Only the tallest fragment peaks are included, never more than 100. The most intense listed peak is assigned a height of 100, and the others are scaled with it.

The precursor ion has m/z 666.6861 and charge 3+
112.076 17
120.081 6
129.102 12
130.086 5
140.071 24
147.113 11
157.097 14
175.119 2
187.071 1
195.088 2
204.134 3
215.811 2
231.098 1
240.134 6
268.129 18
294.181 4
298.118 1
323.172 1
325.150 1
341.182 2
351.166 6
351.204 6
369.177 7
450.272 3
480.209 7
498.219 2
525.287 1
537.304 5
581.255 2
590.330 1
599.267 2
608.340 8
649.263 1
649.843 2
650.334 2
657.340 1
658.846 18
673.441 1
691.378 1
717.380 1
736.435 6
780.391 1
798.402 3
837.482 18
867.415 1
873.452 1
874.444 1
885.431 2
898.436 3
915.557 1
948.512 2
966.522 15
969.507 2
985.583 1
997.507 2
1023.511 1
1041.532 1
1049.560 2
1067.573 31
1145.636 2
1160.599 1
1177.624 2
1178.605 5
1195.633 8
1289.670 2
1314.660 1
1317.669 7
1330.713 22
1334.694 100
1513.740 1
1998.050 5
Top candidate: IIRDDNGNVKLDC[Carbamidomethyl]PAIGK
How sure: 90%
Lower-ranked matches: none found
PTMs: carbamidomethylation on C13 | Formula: C84H144N26O28S | Calculated mass: 1997.0364 Da | Intensity explained: 10% | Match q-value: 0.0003 | Source protein: Uncharacterized protein (LOC100825296, I1HKJ4) | Position in protein: 136-153 | Species: Brachypodium distachyon
Interpreted peaks:
- y1-H2O, 129.102
- y1-NH3, 130.086
- y1, 147.113
- y2, 204.134
- y6(2+), 323.172
- y8, 873.452
- b8, 898.436
- a9, 969.507
- b9, 997.507
- b13, 1513.740
- parent, 1998.050

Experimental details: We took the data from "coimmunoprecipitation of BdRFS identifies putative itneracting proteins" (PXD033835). The biological material was derived from Brachypodium distachyon. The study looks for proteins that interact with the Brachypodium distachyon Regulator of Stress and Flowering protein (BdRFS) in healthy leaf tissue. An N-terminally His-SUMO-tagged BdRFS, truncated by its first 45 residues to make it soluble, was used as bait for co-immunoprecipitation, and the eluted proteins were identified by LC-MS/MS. Proteolysis: trypsin. The data come from Q Exactive HF. Charge deconvolution was applied to those fragments whose charge was readable.